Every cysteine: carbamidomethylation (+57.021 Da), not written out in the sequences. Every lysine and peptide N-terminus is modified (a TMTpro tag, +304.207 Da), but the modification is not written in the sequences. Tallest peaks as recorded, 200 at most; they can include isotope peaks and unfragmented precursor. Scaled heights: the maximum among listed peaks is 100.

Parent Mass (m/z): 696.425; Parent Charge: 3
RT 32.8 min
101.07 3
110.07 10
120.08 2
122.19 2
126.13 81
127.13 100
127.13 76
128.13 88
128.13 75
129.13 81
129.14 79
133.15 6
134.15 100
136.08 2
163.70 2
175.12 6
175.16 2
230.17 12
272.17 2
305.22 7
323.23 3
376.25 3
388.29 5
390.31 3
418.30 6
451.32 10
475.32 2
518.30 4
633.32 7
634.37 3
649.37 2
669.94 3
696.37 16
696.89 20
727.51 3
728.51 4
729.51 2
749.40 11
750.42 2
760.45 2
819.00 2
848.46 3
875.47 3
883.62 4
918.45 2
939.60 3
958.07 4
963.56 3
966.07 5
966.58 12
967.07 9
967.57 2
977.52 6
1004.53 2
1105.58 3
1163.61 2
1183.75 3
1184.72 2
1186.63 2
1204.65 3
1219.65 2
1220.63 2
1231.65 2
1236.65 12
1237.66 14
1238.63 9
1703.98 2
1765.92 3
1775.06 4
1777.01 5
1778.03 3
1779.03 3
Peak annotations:
* 451.32 = y1 +K
* 883.62 = y2 +K
* 669.94 = y6^2
* 418.30 = b1 +L
* 749.40 = b4 +SED
* 977.52 = b6 +VE
* 1105.58 = b7 +Q
* 1204.65 = b8 +V
* 1186.63 = b8-H2O
* 390.31 = a1
* 101.07 = Imm-Q
* 305.22 = cleaved tag
* 126.13 = reporter ion
* 127.13 = reporter ion
* 127.13 = reporter ion
* 128.13 = reporter ion
* 128.13 = reporter ion
* 129.13 = reporter ion
* 129.14 = reporter ion
* 133.15 = reporter ion
* 134.15 = reporter ion
Best candidate: LSEDVEQVKK
Estimated probability: 0.99
Alternative assignments: none found
Modifications: only the fixed ones
Monoisotopic mass: 2086.2456 Da
Explained intensity: 76%
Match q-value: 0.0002
Source protein: Syntaxin-1B (Stx1b, P61264)
Position in protein: 46-55
Taxon: Mus musculus
Order taken from the database: S2-D4, V5-E6
Further peaks fit a co-eluting peptide: AVLGDDEITR (2+, m/z 696.89): y1 175.12, b2 475.32, y4 518.30, y5 633.32, b5 760.45, b7 1004.53

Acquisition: The sample analysed here came from Mus musculus. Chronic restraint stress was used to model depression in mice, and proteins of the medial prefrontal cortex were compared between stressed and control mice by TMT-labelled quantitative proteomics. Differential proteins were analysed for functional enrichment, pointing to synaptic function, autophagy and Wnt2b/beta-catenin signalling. Sample details: material: medial prefrontal cortex. The digesting enzyme was trypsin. What were the spectra measured on? Orbitrap Fusion Lumos.